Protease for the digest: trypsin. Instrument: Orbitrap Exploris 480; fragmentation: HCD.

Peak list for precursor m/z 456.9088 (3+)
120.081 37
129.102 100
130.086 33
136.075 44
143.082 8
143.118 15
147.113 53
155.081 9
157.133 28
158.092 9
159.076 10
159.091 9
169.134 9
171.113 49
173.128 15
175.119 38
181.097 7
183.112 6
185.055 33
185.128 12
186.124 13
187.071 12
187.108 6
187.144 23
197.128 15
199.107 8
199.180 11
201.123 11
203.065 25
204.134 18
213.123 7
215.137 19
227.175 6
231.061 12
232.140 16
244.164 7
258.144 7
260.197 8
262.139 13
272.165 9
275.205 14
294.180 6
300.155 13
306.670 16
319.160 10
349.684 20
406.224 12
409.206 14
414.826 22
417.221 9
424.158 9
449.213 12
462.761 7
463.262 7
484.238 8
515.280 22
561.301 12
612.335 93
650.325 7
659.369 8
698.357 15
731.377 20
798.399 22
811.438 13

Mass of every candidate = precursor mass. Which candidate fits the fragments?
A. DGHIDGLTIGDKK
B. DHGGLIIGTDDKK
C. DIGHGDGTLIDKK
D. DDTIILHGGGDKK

Choice D, DDTIILHGGGDKK. b and y ion matches: 2 for A, 2 for B, 2 for C and 9 for D.

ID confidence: secure
Peak assignments:
y(1)-H2O	129.102
y(1)-NH3	130.086
y(1)	147.113
y(3)-NH3++	187.108
a(2)	203.065
b(2)	231.061
y(2)	275.205
y(7)++	349.684
y(8)++	406.224
y(9)++	462.761
y(9)++ isotope	463.262
y(6)	561.301
y(7)	698.357
y(8)	811.438
Another precursor seems to contribute: LGEPPVDGK (2+), giving b(2) 171.113, y(2) 204.134, b(3) 300.155, y(3) 319.160, y(5) 515.280, y(6) 612.335, y(8) 798.399